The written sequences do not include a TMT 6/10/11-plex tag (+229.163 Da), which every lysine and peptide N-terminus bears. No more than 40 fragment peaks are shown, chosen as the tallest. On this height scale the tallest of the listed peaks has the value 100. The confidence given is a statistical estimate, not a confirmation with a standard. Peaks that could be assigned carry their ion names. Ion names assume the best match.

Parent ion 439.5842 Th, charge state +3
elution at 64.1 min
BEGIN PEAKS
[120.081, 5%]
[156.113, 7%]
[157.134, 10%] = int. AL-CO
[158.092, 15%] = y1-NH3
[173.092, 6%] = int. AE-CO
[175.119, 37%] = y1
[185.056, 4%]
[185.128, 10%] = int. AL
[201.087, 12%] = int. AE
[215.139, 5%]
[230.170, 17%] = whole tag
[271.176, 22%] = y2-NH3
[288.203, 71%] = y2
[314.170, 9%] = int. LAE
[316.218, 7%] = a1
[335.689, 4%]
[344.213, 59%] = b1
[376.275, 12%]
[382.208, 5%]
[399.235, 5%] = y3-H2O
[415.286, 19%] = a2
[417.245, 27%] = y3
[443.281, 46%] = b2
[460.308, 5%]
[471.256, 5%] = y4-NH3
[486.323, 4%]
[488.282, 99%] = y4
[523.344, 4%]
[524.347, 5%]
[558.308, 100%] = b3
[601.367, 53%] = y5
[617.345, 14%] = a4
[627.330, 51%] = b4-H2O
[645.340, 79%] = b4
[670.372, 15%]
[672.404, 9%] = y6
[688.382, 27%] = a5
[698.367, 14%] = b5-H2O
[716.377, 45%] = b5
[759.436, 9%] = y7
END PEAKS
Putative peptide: NVDSALAELR (99%)
Modified residues: only the fixed ones
Molecular formula: C53[13C]4H98N15[15N]O19
Calculated mass: 1315.7299 Da
Mass error: +0.7 ppm
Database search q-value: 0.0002
From protein: Dehydrogenase/reductase 4 (Dhrs4, Q9VRJ4)
Location: 107-116
Precursor neutral mass: 1315.731 Da
Residues the ladder does not order: none

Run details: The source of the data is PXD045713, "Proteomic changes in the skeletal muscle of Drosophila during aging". This sample is of Drosophila melanogaster origin. The proteins had been digested by trypsin. Fragmentation by HCD; spectra measured on Orbitrap Fusion.